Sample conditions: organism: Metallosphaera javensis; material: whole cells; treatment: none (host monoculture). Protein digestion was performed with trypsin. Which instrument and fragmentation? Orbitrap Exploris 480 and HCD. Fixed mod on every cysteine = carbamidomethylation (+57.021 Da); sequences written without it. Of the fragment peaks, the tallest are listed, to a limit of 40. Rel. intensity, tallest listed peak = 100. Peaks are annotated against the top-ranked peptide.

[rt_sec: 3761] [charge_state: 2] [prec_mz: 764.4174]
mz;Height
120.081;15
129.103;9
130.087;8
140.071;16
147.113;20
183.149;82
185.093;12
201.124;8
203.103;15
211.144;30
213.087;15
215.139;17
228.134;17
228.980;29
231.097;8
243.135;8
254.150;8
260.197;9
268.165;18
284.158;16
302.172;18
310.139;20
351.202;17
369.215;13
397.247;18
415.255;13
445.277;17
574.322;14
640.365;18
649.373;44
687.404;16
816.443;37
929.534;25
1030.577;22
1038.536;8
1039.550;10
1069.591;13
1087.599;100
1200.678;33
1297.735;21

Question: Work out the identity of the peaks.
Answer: 147.113 = y(1) +K | 260.197 = y(2) +L | 445.277 = y(4) +NA | 574.322 = y(5) +E | 687.404 = y(6) +L | 816.443 = y(7) +E | 929.534 = y(8) +I | 1030.577 = y(9) +T | 1087.599 = y(10) +G | 1200.678 = y(11) +L | 1297.735 = y(12) +P | 649.373 = y(12)++ | 231.097 = b(2) +ET | 129.103 = y(1)-H2O | 130.087 = y(1)-NH3 | 1069.591 = y(10)-H2O | 640.365 = y(12)-H2O++ | 213.087 = b(2)-H2O | 310.139 = b(3)-H2O | 203.103 = a(2) | 183.149 = internal-PL-CO | 211.144 = internal-PL | 215.139 = internal-TI | 243.135 = internal-IE | 268.165 = internal-PLG | 369.215 = internal-TPLG

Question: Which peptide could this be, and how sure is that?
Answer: ETPLGTIELENALK (99%)

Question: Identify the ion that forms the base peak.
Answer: m/z 1087.599 is labelled y(10), which refers to the last 10 residues (GTIELENALK), charge 1+.